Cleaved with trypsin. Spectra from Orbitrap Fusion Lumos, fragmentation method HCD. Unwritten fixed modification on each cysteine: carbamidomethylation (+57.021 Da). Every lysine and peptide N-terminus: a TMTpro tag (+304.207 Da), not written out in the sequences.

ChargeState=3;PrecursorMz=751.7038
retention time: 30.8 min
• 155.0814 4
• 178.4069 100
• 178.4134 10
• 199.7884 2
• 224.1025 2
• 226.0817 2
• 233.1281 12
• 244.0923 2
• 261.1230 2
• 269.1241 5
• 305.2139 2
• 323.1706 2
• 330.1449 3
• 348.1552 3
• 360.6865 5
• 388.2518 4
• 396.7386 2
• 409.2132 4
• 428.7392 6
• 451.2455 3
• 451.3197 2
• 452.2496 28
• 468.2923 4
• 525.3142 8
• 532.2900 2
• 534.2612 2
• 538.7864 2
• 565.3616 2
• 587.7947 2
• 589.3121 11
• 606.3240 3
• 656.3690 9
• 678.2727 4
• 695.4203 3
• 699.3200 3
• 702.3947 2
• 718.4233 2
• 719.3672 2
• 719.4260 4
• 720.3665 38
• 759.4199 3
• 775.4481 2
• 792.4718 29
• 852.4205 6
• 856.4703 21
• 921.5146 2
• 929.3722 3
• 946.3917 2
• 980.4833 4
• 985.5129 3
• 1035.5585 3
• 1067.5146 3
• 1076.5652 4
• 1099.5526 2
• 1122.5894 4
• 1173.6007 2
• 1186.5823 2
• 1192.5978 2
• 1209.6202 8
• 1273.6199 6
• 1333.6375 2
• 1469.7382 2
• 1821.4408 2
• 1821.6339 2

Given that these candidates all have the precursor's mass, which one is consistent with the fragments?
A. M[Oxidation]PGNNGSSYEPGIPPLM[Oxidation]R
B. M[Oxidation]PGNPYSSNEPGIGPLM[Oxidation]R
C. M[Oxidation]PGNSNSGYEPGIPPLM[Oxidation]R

Choose B, M[Oxidation]PGNPYSSNEPGIGPLM[Oxidation]R. The matched b and y ions number 4 for A, 15 for B and 4 for C.

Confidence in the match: 99%
Peak labels: 269.1241 [internal PGN] | 305.2139 [whole tag] | 330.1449 [internal PYS-H2O] | 348.1552 [internal PYS] | 396.7386 [y8-CH4SO(2+)] | 428.7392 [y8(2+)] | 452.2496 [b1] | 468.2923 [y4-CH4SO] | 525.3142 [y5-CH4SO] | 532.2900 [y4] | 589.3121 [y5] | 606.3240 [b3] | 656.3690 [b4-CH4SO] | 678.2727 [internal PYSSNE] | 695.4203 [y7-CH4SO] | 702.3947 [y6] | 720.3665 [b4] | 759.4199 [y7] | 792.4718 [y8-CH4SO] | 856.4703 [y8] | 921.5146 [y9-CH4SO] | 980.4833 [b6] | 985.5129 [y9] | 1035.5585 [y10-CH4SO] | 1067.5146 [b7] | 1099.5526 [y10] | 1122.5894 [y11-CH4SO] | 1186.5823 [y11] | 1209.6202 [y12-CH4SO] | 1273.6199 [y12] | 1333.6375 [b10-CH4SO] | 1469.7382 [y14-CH4SO]